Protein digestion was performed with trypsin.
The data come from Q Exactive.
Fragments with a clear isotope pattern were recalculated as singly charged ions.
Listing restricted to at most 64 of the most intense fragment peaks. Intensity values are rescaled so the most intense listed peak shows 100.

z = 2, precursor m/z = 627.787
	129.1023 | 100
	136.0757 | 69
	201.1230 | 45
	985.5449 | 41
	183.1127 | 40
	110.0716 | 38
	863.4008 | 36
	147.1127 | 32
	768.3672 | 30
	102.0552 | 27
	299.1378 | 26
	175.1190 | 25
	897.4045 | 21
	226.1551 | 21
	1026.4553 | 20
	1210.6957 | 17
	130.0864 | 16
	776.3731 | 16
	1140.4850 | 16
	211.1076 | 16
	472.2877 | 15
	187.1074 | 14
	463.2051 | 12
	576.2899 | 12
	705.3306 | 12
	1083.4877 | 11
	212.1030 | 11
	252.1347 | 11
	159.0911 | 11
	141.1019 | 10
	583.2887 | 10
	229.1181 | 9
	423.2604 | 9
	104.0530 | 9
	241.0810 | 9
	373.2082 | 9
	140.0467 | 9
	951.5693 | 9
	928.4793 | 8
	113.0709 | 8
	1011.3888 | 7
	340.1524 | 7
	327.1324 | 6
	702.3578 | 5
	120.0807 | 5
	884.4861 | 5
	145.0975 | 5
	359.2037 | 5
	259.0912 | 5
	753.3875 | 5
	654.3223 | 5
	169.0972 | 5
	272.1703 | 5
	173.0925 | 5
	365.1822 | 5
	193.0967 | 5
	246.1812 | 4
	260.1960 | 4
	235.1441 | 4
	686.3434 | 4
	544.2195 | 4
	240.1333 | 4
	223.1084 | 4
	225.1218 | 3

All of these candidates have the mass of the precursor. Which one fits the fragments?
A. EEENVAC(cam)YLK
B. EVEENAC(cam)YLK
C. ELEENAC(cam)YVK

EVEENAC(cam)YLK, candidate B.

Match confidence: 99%
Matched peaks: 102.0552 is a1+, 129.1023 is y1-H2O+, 130.0864 is y1-NH3+, 136.0757 is imm(Y), 147.1127 is y1+, 201.1230 is a2+, 211.1076 is b2-H2O+, 229.1181 is b2+, 260.1960 is y2+, 340.1524 is b3-H2O+, 423.2604 is y3+, 583.2887 is y4+, 654.3223 is y5+, 768.3672 is y6+, 897.4045 is y7+, 1026.4553 is y8+